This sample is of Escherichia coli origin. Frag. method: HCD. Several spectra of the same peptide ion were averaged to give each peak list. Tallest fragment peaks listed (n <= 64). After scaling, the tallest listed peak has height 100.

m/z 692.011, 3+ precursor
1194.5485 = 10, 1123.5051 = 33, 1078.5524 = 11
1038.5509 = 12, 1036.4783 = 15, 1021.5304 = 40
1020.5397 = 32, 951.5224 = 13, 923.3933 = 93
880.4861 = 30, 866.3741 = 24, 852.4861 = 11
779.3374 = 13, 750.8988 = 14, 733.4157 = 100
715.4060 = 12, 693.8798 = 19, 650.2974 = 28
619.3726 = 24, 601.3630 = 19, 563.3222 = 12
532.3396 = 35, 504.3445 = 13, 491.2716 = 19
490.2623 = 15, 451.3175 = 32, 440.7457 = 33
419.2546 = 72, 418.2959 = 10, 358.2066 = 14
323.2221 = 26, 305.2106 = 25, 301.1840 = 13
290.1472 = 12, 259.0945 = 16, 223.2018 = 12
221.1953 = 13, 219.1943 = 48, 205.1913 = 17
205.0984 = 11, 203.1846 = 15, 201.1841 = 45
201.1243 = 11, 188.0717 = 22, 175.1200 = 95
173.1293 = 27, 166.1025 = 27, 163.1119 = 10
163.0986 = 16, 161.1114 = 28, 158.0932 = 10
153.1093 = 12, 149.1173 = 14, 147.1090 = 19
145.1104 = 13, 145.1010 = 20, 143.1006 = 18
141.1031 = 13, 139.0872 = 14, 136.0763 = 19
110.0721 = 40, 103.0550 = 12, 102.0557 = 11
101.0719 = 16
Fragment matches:
ion	m/z
E immonium	102.0557
y1-NH3	158.0932
internal-LS-CO	173.1293
y1	175.1200
internal-LS	201.1243
y2	290.1472
intact tag	305.2106
b1	419.2546
y4	490.2623
a2	504.3445
b2	532.3396
b3-H2O	601.3630
b3	619.3726
y5	650.2974
b4-H2O	715.4060
b4	733.4157
y6	779.3374
a5	852.4861
y7	866.3741
b5	880.4861
y8	923.3933
b6	951.5224
b7-H2O	1020.5397
b7-NH3	1021.5304
y9	1036.4783
b7	1038.5509
y10	1123.5051
y11	1194.5485
Shortlist:
* [iTRAQ8plex]-NLSNFASLGSEC[Carbamidomethyl]TVDR (99%)
Formula: C79[13C]7H140N25[15N]O31S
Bonds covered: 14 of 15
Taxon: Escherichia coli